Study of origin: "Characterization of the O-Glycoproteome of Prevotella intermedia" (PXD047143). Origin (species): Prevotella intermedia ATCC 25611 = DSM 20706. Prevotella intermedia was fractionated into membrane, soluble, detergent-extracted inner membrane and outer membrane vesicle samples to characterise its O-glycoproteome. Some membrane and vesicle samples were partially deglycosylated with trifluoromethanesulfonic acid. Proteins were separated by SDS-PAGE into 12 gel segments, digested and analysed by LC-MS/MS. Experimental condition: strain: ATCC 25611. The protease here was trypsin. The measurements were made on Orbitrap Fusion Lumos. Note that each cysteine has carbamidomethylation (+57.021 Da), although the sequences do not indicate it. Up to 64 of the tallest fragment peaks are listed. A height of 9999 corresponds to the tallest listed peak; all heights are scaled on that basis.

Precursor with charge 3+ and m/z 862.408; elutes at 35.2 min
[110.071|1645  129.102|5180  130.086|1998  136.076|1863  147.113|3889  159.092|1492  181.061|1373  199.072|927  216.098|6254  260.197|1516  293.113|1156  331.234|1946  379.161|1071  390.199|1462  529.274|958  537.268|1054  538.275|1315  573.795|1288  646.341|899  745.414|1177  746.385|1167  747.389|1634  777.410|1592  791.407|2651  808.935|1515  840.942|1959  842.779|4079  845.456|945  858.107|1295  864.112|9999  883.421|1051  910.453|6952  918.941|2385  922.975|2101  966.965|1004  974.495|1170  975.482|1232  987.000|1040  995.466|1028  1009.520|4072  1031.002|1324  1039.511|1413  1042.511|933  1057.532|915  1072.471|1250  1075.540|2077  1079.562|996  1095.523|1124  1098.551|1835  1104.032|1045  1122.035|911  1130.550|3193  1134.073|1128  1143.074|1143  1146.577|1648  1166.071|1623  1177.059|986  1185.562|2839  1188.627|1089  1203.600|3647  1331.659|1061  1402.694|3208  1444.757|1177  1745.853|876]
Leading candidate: SQYEQLAEQNRKDAEAWFNEK via the M+1 peak - 85%; none of these - 15%
Modifications: none; Calculated monoisotopic mass: 2583.1990 Da; Explained intensity: 21%; Backbone bonds with an ion: 5 of 20; Neutral mass: 2584.202 Da (M+1 peak)
Peak labels:
- y1, 147.113
- y3, 390.199
- y4, 537.268
- b2, 216.098
- b3, 379.161
- y1-H2O, 129.102
- y1-NH3, 130.086
- b2-NH3, 199.072
- immonium Y, 136.076
- immonium W, 159.092
- y4 iso1, 538.275